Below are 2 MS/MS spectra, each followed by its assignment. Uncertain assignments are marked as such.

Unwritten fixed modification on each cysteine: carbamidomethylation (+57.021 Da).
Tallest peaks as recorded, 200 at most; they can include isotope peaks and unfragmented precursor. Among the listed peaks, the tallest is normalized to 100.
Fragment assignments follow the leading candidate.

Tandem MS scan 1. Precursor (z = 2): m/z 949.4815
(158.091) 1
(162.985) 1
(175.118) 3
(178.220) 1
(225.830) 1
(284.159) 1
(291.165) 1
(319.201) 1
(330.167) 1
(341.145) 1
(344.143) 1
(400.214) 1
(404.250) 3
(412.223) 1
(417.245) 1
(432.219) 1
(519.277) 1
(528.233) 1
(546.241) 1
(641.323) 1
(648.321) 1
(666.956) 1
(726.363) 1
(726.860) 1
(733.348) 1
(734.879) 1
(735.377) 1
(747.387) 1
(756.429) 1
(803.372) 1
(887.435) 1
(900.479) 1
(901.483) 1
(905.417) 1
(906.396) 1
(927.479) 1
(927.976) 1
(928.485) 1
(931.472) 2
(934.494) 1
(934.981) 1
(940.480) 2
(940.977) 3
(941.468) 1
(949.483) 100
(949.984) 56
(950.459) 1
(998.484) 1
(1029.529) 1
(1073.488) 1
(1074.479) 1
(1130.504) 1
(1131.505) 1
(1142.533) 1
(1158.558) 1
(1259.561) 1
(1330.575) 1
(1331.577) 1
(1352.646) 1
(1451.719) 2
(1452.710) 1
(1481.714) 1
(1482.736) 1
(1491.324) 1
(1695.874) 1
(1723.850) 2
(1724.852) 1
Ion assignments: 175.118 [y1 +R], 417.245 [y3 +LE], 756.429 [y6 +PLE], 900.479 [y8 +GS], 1029.529 [y9 +E], 1158.558 [y10 +E], 734.879 [y13++ +PGR], 998.484 [b9], 1142.533 [b11 +GS], 1481.714 [b14 +PLE], 1723.850 [b16 +LE], 158.091 [y1-NH3], 400.214 [y3-NH3], 1451.719 [y13-NH3], 726.363 [y13-NH3++], 284.159 [b3-H2O], 412.223 [b4-H2O], 940.480 [p-H2O++], 949.483 [p++], 726.860 [y13-NH3++ 13C], 735.377 [y13++ 13C], 901.483 [y8 13C], 940.977 [p-H2O++ 13C], 949.984 [p++ 13C], 1724.852 [b16 13C]
Peptide call: LSTQPGREEGSPLELER
Match confidence: 90%
Close rivals: none

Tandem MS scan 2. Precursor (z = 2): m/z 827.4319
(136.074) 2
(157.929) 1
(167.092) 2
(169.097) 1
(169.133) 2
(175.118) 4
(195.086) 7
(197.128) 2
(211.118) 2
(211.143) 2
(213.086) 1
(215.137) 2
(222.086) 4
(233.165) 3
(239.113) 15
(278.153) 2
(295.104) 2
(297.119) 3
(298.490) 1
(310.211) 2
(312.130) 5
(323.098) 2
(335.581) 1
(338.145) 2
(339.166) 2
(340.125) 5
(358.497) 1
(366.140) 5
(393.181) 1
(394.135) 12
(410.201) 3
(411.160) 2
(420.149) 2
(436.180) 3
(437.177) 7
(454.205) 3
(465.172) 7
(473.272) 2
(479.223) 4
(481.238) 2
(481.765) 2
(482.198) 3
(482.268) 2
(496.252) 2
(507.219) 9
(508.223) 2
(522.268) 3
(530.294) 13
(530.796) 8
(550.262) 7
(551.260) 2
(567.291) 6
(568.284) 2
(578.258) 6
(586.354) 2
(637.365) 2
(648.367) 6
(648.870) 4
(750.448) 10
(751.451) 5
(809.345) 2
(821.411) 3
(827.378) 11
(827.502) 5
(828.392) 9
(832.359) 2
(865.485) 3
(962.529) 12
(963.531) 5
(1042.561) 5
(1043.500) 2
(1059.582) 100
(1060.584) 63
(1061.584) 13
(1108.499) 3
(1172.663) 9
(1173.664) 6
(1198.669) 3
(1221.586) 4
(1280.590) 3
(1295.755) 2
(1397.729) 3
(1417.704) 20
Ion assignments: 175.118 [y1 +R], 637.365 [y5], 750.448 [y6 +L], 865.485 [y7 +D], 962.529 [y8 +P], 481.765 [y8++], 1059.582 [y9 +P], 530.294 [y9++], 1172.663 [y10 +L], 1397.729 [y13 +N[Ammonia-loss]GA], 411.160 [b5], 482.198 [b6 +A], 1042.561 [y9-NH3], 239.113 [b3-H2O], 394.135 [b5-NH3], 465.172 [b6-NH3], 578.258 [b7-NH3], 454.205 [a6], 211.143 [internal LP], 213.086 [internal PD], 339.166 [internal N[Ammonia-loss]GAL], 340.125 [internal ANN[Ammonia-loss]G], 136.074 [imm Y], 482.268 [y8++ 13C], 530.796 [y9++ 13C], 751.451 [y6 13C], 963.531 [y8 13C], 1060.584 [y9 13C], 1061.584 [y9 13C2], 1173.664 [y10 13C]
Peptide call: AANN[Ammonia-loss]GALPPDLSYIVR
Match confidence: 40%
Close rivals: AAN[Ammonia-loss]NGALPPDLSYIVR - 30%
Localization is not certain.

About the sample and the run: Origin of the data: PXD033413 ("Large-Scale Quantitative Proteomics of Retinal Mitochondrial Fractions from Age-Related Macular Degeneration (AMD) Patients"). Source organism: Homo sapiens. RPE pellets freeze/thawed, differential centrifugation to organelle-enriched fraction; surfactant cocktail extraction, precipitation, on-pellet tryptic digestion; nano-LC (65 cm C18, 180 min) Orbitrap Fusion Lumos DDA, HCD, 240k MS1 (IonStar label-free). Sample conditions: material: retinal pigment epithelium, organelle-enriched fraction; clinical group: no AMD (Minnesota Grading System stage 1). Digestion enzyme: trypsin. What were the spectra measured on? Orbitrap Fusion Lumos.